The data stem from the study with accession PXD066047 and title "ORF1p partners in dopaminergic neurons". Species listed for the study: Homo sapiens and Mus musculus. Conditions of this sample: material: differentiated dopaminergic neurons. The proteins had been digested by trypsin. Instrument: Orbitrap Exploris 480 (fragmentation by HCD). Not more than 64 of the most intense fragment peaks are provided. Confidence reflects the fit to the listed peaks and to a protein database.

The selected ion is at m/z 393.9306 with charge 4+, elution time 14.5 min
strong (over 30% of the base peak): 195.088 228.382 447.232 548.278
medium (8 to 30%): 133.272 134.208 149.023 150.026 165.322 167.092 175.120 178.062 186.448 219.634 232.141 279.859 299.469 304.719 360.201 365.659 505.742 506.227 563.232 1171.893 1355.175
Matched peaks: {"175.120": "y1", "232.141": "y2", "360.201": "y3", "447.232": "y4", "548.278": "y5", "505.742": "y9(2+)", "195.088": "b2", "563.232": "b6", "167.092": "a2"}
ID: GHSGSHHSHTTSQGR, 0.99
Molecular formula: C61H93N27O23
Calculated mass: 1571.6938 Da
Share of listed intensity explained: 45%
Backbone bonds with an ion: 7 of 14
Cleavage: one end was not made by the enzyme
Residues the ladder does not order: G1-H2, S3-H6, H7-T10